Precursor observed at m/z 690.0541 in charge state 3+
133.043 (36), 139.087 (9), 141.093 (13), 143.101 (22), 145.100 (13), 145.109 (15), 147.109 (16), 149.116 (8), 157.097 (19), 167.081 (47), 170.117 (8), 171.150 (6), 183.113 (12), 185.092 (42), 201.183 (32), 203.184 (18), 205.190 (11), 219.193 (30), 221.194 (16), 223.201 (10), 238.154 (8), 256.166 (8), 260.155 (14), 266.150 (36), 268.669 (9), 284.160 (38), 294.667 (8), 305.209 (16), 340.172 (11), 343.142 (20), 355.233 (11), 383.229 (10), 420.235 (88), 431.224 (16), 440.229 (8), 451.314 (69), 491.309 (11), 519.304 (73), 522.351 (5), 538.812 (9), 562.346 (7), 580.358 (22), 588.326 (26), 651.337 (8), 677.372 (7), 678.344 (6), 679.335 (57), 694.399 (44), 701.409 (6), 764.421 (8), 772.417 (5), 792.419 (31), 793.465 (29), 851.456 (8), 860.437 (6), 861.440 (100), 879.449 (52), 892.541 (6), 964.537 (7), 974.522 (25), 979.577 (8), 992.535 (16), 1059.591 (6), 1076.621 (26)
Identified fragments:
y1 +K(itraq8)	451.314
y2 +E	580.358
y3 +N	694.399
y4 +V	793.465
y5 +V	892.541
y6 +S	979.577
y7 +P	1076.621
y7++	538.812
b1 +(itraq8)-D	420.235
b2 +V	519.304
b3 +C(cam)	679.335
b4 +L	792.419
b5 +S	879.449
b6 +I	992.535
y2-H2O	562.346
y3-NH3	677.372
y7-NH3	1059.591
b5-H2O	861.440
b6-H2O	974.522
a2	491.309
a3	651.337
a4	764.421
a5	851.456
a6	964.537
internal PS-CO	157.097
internal PS-H2O	167.081
internal PS	185.092
internal PSV-H2O	266.150
internal PSV	284.160
internal PSVV	383.229
imm(C(cam))	133.043
whole tag	305.209
Interpretation: (itraq8)-DVC(cam)LSIPSVVNEK(itraq8) - very strong, 99%
Modified residues: an iTRAQ 8-plex tag on the N-terminus, carbamidomethylation on C3 and an iTRAQ 8-plex tag on K13; Calculated mass: 2067.1496 Da; Matched intensity: 70%; Backbone bonds with an ion: 12 of 12; Protein's organism: Microcystis aeruginosa

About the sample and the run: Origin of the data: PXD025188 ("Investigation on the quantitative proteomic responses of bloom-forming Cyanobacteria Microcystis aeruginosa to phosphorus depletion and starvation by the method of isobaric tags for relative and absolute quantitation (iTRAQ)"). The sample was sourced from Microcystis aeruginosa. Proteolysis was carried out with trypsin. Instrument: Q Exactive HF (fragmentation by HCD).